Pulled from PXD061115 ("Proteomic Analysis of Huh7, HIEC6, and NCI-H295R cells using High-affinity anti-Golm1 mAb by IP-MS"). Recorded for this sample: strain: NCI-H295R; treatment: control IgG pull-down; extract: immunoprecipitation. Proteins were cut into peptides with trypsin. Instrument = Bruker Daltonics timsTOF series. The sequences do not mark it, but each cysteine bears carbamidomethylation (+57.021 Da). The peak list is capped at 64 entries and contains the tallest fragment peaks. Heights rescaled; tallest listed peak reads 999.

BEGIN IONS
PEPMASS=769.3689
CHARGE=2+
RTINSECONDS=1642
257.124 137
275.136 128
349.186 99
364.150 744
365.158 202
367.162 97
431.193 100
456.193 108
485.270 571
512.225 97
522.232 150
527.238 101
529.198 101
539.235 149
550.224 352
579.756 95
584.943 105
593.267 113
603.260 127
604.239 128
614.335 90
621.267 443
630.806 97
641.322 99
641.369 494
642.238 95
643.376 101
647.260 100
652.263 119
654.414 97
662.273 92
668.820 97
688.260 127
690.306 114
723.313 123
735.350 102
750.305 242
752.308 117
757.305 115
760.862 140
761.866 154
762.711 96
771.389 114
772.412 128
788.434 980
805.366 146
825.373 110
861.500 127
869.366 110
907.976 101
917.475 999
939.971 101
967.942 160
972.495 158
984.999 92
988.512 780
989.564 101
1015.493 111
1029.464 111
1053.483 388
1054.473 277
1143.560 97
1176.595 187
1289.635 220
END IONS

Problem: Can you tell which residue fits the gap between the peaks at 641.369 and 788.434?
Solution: The spacing of 147.065 matches phenylalanine (F), whose residue mass is 147.068.

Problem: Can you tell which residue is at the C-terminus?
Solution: Glutamine [Q].

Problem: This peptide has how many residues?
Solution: Length: 12 residues.

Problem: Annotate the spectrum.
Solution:
m/z 275.136: y_2+
m/z 485.270: y_4+
m/z 641.369: y_5+
m/z 788.434: y_6+
m/z 917.475: y_7+
m/z 988.512: y_8+
m/z 1289.635: y_10+
m/z 364.150: b_3+
m/z 550.224: b_4+
m/z 621.267: b_5+
m/z 750.305: b_6+
m/z 1053.483: b_8+
m/z 527.238: b_8++
m/z 257.124: y_2-H2O+
m/z 603.260: b_5-H2O+
m/z 522.232: a_4+
m/z 593.267: a_5+
m/z 760.862: prec-NH3++

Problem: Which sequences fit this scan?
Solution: TFDWAEFRPIQQ (prob. 99%)

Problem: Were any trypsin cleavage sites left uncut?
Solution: No, none.

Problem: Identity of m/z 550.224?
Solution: At m/z 550.224 the ion is b_4+, which denotes the first 4 residues (TFDW), charge 1+.

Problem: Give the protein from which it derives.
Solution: Myosin phosphatase Rho-interacting protein (MPRIP, Q6WCQ1), residues 542 to 553.

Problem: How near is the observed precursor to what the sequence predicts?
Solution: With a calculated m/z of 769.3753, the error comes to -8.4 ppm.